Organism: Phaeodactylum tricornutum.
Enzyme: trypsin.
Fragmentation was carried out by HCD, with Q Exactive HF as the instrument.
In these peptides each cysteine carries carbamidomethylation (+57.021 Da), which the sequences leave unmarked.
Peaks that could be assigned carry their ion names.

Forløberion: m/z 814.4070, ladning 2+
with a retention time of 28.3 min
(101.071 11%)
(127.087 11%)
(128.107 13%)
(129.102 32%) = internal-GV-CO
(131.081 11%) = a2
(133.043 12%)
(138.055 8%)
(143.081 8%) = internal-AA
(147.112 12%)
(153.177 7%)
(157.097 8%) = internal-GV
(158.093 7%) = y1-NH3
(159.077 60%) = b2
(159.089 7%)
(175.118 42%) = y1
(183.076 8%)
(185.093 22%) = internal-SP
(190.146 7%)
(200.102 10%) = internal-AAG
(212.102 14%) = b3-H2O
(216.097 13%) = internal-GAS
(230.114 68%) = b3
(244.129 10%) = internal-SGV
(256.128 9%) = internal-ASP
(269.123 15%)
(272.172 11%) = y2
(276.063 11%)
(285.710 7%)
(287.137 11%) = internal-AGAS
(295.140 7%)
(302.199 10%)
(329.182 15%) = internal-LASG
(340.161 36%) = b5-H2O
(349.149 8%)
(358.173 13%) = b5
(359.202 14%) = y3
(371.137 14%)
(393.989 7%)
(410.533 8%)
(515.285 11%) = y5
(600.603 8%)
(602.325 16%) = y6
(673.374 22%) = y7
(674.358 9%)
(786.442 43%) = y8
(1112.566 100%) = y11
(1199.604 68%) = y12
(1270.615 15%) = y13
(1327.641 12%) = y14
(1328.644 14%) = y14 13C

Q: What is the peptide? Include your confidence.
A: SAAAGASPNDLASGVSPR
How sure: 99%

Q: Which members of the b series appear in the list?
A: b2, b3 and b5.

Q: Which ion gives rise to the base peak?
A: m/z: 1112.566 | Ion: y11 | Description: the last 11 residues (PNDLASGVSPR), charge 1+